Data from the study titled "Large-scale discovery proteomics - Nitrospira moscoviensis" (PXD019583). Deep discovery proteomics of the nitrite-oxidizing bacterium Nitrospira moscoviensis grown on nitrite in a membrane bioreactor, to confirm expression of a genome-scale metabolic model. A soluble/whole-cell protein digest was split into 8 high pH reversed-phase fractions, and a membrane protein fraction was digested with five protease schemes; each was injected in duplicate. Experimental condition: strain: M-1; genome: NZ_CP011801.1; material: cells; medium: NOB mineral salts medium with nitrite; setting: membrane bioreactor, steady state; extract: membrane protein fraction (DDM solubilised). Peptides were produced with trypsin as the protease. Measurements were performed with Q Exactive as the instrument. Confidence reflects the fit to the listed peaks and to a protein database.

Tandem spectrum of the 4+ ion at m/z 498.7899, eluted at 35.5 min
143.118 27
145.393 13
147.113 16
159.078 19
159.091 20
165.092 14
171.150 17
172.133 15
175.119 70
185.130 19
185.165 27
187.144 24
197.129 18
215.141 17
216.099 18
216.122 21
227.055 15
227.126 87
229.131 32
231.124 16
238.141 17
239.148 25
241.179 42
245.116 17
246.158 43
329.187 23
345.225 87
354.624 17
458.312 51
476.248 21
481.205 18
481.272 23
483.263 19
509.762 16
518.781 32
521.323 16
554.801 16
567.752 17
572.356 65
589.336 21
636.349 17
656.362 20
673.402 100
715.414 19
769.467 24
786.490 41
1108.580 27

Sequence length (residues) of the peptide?
Length: 19 residues.

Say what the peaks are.
y6 = 673.402 | y3 = 345.225 | y1 = 175.119 | y5 = 572.356 | y4 = 458.312 | y2 = 246.158 | y7 = 786.490 | y2-NH3 = 229.131 | b10 2+ = 518.781 | y7-NH3 = 769.467 | internal LT-CO = 187.144 | internal LTN = 329.187 | b9 2+ = 483.263 | internal LA = 185.130 | internal TN = 216.099 | internal LT-H2O = 197.129 | b6 = 636.349 | internal LT = 215.141 | b10-H2O 2+ = 509.762

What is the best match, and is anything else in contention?
LKHAN[Deamidated]ATDLAAVLTNLVAR
Confidence in the match: 0.85

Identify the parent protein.
Putative general secretion pathway protein D (NITMOv2_4575, A0A0K2GJ26), residues 179 to 197.

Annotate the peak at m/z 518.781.
m/z 518.781 = b10 2+; the first 10 residues (LKHANATDLA), charge 2+.